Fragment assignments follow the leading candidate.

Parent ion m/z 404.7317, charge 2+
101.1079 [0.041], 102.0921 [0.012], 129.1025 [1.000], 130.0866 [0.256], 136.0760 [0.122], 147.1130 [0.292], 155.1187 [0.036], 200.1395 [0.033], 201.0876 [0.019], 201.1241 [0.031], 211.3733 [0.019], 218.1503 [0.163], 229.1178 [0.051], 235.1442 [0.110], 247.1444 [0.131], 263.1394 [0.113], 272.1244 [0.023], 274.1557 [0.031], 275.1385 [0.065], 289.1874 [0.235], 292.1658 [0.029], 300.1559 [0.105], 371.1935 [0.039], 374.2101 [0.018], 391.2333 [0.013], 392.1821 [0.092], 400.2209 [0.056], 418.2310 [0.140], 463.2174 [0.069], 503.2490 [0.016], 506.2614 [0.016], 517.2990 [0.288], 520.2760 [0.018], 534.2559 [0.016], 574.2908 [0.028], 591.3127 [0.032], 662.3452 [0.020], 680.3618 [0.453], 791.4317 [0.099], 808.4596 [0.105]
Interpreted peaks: y(1) +K (147.1130), y(2) +A (218.1503), y(3) +A (289.1874), y(4) +E (418.2310), y(5) +V (517.2990), y(6) +Y (680.3618), b(2) +KY (292.1658), b(3) +V (391.2333), b(4) +E (520.2760), b(5) +A (591.3127), b(6) +A (662.3452), y(1)-18 (129.1025), y(1)-17 (130.0866), y(2)-18 (200.1395), y(2)-17 (201.1241), y(4)-18 (400.2209), b(2)-18 (274.1557), b(2)-17 (275.1385), b(3)-17 (374.2101), b(4)-17 (503.2490), b(5)-17 (574.2908), a(1) (101.1079), p (808.4596), int. EA (201.0876), int. VE (229.1178), int. YV-28 (235.1442), int. YV (263.1394), int. EAA (272.1244), int. VEA (300.1559), int. VEAA (371.1935), int. YVE (392.1821), int. YVEA (463.2174), imm. Y (136.0760)
Interpretation: KYVEAAK (prob. 99%)
PTMs: none | Molecular formula: C37H61N9O11 | Calculated monoisotopic mass: 807.4491 Da | Explained intensity: 93% | Bond coverage: 6 of 6 | From protein: Large ribosomal subunit protein uL1 (rplA, Q06797) | Protein's organism: Bacillus subtilis | Order not fixed by the main ion series: none

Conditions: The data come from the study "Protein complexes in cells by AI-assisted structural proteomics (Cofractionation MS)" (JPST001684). The material is from Bacillus subtilis subsp. subtilis str. 168. Conditions of this sample: strain: 168. The protein sample was treated with trypsin for digestion. Spectra were acquired on Q Exactive.